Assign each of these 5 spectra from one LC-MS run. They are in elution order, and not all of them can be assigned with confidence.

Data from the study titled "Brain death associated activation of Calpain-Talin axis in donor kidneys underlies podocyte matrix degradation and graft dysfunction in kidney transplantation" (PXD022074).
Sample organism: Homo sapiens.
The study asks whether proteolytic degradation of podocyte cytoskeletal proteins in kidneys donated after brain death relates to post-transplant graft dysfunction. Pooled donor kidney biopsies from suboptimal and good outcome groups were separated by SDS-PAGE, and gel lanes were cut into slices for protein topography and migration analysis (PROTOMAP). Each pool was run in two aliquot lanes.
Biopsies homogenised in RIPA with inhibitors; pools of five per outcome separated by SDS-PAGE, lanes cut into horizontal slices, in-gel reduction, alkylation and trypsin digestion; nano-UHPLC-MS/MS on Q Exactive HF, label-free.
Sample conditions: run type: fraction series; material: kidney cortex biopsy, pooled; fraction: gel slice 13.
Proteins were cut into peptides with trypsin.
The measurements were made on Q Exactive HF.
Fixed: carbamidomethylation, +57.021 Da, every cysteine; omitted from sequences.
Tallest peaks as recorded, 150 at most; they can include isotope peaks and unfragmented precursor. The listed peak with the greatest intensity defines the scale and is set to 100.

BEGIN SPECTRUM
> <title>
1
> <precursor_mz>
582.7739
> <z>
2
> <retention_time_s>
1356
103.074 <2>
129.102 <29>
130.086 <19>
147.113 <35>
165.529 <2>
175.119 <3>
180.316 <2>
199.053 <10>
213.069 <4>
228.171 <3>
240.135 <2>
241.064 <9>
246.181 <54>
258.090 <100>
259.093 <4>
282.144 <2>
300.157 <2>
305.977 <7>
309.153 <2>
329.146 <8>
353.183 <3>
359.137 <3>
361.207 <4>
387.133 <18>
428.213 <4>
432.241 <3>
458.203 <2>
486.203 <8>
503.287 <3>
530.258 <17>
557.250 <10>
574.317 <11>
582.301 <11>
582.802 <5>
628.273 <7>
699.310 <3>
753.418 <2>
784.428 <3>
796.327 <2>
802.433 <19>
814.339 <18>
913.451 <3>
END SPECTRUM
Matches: no reliable match
Neutral mass: 1163.533 Da

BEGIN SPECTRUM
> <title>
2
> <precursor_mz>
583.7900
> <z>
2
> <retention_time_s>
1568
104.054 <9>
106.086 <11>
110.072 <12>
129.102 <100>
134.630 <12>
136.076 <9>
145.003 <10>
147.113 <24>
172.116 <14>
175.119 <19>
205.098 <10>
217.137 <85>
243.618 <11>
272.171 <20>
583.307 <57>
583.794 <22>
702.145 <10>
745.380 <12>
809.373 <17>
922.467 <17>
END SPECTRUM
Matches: no peptide assigned
Neutral mass: 1165.565 Da

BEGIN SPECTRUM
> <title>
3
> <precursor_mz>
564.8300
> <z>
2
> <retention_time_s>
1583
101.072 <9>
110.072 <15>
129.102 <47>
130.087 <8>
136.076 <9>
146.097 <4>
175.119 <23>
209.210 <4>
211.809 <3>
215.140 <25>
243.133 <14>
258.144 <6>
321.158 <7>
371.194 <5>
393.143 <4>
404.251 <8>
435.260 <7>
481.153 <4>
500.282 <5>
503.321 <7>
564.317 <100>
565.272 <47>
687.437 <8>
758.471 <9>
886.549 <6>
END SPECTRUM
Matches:
1. LEQAAIVKEK (prob. 80%)
Neutral mass: 1127.645 Da
Annotation:
| m/z | ion |
|---|---|
| 129.102 | y(1)-H2O |
| 215.140 | a(2) |
| 243.133 | b(2) |
| 101.072 | imm. Q |
| 758.471 | y(7) |
| 404.251 | y(3) |
| 687.437 | y(6) |
| 130.087 | y(1)-NH3 |
| 435.260 | y(8)-NH3++ |
| 503.321 | y(4) |
| 886.549 | y(8) |
| 258.144 | y(2)-H2O |
| 371.194 | b(3) |

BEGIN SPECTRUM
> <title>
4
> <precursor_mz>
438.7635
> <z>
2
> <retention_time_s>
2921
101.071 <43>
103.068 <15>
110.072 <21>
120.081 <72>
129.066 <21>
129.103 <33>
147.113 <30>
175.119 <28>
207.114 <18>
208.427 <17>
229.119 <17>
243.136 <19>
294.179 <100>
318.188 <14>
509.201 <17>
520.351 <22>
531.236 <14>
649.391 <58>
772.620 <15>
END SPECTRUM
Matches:
1. GAVEIIFK (prob. 90%)
PTMs: none
Mass error: +0.9 ppm
Organism: Homo sapiens
Neutral mass: 875.512 Da
Annotation:
| m/z | ion |
|---|---|
| 294.179 | y(2) |
| 120.081 | imm. F |
| 649.391 | y(5) |
| 101.071 | a(2) |
| 129.103 | y(1)-H2O |
| 147.113 | y(1) |
| 520.351 | y(4) |
| 129.066 | b(2) |
| 243.136 | int(EI) |
| 229.119 | int(VE) |

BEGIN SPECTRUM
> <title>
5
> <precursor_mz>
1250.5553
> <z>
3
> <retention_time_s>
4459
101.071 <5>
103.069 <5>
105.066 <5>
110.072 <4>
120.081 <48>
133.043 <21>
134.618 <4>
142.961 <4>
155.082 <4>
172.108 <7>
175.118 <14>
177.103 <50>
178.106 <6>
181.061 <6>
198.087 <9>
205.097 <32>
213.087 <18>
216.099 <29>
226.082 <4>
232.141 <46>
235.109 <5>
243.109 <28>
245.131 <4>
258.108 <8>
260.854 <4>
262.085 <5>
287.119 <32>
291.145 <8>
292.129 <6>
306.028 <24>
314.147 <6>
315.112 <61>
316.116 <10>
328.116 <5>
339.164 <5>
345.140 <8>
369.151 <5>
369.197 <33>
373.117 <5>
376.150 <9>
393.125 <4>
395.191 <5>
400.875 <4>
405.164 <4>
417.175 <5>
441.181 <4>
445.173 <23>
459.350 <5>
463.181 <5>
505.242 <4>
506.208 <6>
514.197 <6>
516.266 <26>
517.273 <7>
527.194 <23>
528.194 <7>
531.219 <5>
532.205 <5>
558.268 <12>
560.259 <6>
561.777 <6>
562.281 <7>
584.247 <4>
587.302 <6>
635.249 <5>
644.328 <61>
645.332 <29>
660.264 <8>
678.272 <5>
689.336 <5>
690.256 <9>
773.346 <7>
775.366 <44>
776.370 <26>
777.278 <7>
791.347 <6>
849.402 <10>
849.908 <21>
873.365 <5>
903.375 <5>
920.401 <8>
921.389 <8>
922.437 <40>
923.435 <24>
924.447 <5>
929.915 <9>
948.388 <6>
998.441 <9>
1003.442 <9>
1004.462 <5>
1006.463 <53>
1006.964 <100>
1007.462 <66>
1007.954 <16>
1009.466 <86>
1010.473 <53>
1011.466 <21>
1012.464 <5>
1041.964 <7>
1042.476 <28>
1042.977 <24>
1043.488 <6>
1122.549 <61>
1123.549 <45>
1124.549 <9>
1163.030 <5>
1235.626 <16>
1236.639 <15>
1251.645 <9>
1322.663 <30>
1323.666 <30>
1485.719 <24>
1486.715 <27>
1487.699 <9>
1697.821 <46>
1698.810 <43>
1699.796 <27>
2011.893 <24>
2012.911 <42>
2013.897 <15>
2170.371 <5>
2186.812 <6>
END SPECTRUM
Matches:
1. GFSQEELETCMINQAPGCPDYSILSFMGAFHGR (prob. 99%)
PTMs: only the fixed ones
Mass error: +0.6 ppm
Organism: Homo sapiens
Neutral mass: 3748.644 Da
Annotation:
| m/z | ion |
|---|---|
| 1006.964 | y(18)++ isotope |
| 1009.466 | y(9) |
| 1007.462 | y(18)++ 2nd isotope |
| 644.328 | y(6) |
| 315.112 | int(PGC) |
| 1122.549 | y(10) |
| 1006.463 | y(18)++ |
| 1010.473 | y(9) isotope |
| 177.103 | a(2) |
| 120.081 | imm. F |
| 1697.821 | y(15) |
| 232.141 | y(2) |
| 1123.549 | y(10) isotope |
| 775.366 | y(7) |
| 2012.911 | y(18) isotope |
| 922.437 | y(8) |
| 369.197 | y(3) |
| 205.097 | b(2) |
| 1322.663 | y(12) |
| 1323.666 | y(12) isotope |
| 216.099 | int(SQ) |
| 645.332 | y(6) isotope |
| 243.109 | int(NQ) |
| 1486.715 | y(13) isotope |
| 776.370 | y(7) isotope |
| 516.266 | y(4) |
| 923.435 | y(8) isotope |
| 1485.719 | y(13) |
| 2011.893 | y(18) |
| 527.194 | int(PGCPD) |
| 133.043 | imm. C(cam) |
| 213.087 | int(PD) |
| 1235.626 | y(11) |
| 1236.639 | y(11) isotope |
| 175.118 | y(1) |
| 849.402 | y(15)++ |
| 316.116 | int(PGC) isotope |
| 198.087 | int(SQ-H2O) |
| 1124.549 | y(10) 2nd isotope |
| 376.150 | int(PDY) |
| 1003.442 | b(9)-H2O |
| 690.256 | int(PGCPDY) |
| 660.264 | b(6)-H2O |
| 920.401 | b(8) |
| 258.108 | int(QE) |
| 345.140 | int(SQE) |
| 517.273 | y(4) isotope |
| 773.346 | b(7)-H2O |
| 562.281 | y(10)++ isotope |
| 528.194 | int(PGCPD) isotope |
| 1041.964 | y(19)++ |
| 314.147 | y(6)-NH3++ |
| 587.302 | y(5) |
| 178.106 | a(2) isotope |
| 292.129 | b(3) |
| 791.347 | b(7) |
| 561.777 | y(10)++ |
| 506.208 | int(TCMI) |
| 531.219 | b(5)-H2O |
| 373.117 | int(CPD) |
| 101.071 | imm. Q |
| 903.375 | b(8)-NH3 |
| 924.447 | y(8) 2nd isotope |
| 463.181 | int(PDYS) |
| 532.205 | b(5)-NH3 |
| 262.085 | int(TC) |
| 1163.030 | y(21)++ |
| 235.109 | int(FS) |
| 678.272 | b(6) |
| 505.242 | y(9)++ |
| 393.125 | int(TCM) |
| 155.082 | int(PG) |
| 405.164 | int(CMI) |
| 110.072 | imm. H |
| 245.131 | int(MI) |